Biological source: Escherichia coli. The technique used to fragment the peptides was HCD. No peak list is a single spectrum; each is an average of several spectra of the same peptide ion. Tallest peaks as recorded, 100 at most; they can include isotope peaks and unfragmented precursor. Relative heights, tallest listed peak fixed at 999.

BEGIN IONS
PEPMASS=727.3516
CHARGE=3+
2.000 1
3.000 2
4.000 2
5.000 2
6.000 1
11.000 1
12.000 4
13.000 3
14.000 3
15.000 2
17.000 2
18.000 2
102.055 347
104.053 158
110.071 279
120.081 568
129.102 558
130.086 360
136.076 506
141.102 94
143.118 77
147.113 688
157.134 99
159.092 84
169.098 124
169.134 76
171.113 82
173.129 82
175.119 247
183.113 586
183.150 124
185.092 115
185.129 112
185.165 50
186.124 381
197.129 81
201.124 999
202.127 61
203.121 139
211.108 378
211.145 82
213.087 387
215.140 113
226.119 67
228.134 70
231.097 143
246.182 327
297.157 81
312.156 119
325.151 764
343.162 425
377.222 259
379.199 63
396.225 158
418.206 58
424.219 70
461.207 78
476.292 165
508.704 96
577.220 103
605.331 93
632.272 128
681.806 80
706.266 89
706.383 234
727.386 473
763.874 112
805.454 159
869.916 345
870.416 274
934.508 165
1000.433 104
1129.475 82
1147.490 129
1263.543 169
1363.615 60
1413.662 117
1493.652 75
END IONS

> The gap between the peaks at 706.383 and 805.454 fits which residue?
The gap amounts to 99.071; the matching residue is valine (V) at residue mass 99.068.

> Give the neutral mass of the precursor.
Multiplying (m/z − 1.00728) by 3 gives a neutral mass of 2179.033 Da.

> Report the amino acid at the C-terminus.
K (lysine).

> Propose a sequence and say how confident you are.
EVNVPDIGGDEVEVTEVMVK with a sodium ion in place of a proton (+21.982 Da) (unlocalised), probability 99%

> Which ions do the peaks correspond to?
147.113: y1+ +K; 246.182: y2+ +V; 377.222: y3+ +M; 476.292: y4+ +V; 605.331: y5+ +E; 706.383: y6+ +T; 805.454: y7+ +V; 1413.662: y13+; 763.874: y14++ +I; 869.916: y16++ +PD; 343.162: b3+ +EVN; 1147.490: b11+; 129.102: y1-H2O+; 130.086: y1-NH3+; 211.108: b2-H2O+; 325.151: b3-H2O+; 424.219: b4-H2O+; 1000.433: b10-H2O+; 1129.475: b11-H2O+; 102.055: a1+; 201.124: a2+; 143.118: IG-CO internal; 169.134: VP-CO internal; 171.113: IG internal; 185.092: PD-CO internal; 197.129: VP internal; 213.087: PD internal; 228.134: IGG internal; 231.097: TE internal; 312.156: VPD internal; 461.207: TEVM internal; 577.220: PDIGGD(na) internal; 104.053: M immonium; 202.127: a2+ M+1; 870.416: y16++ M+1

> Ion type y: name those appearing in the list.
y1, y2, y3, y4, y5, y6, y7, y13, y14 and y16.

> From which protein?
Dihydrolipoyllysine-residue acetyltransferase component of pyruvate dehydrogenase complex (aceF, P06959), residues 208 to 227.